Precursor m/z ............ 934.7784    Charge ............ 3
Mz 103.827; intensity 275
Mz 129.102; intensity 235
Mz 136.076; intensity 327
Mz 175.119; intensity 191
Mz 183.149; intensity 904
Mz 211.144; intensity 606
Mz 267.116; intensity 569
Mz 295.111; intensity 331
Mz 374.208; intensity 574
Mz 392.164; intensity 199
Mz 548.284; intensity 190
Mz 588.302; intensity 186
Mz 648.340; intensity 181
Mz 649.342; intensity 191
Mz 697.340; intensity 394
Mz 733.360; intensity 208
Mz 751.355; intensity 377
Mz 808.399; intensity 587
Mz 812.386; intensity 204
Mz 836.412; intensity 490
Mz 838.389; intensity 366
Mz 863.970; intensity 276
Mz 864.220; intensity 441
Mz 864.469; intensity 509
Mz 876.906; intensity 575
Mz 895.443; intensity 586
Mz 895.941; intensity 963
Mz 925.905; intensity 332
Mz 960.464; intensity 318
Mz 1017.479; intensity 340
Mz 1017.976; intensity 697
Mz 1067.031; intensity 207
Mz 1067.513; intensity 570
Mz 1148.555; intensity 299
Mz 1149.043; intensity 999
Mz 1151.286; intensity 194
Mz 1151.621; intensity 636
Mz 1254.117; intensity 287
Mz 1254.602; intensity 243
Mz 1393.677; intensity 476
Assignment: VPSSWQTQGYGTPIYSNQPYPFER
Certainty: 0.60
Peaks accounted for:
175.119	y1
548.284	y4
808.399	y6
136.076	imm(Y)

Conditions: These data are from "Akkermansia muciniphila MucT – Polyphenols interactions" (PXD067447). The sample material stems from Akkermansia muciniphila ATCC BAA-835. Experimental condition: strain: MucT (ATCC BAA-835); material: cells; medium: basal medium; treatment: vehicle control; time: 12 h. Proteins were cut into peptides with trypsin. The measurements used Orbitrap Exploris 480 as the mass spectrometer and HCD for fragmentation.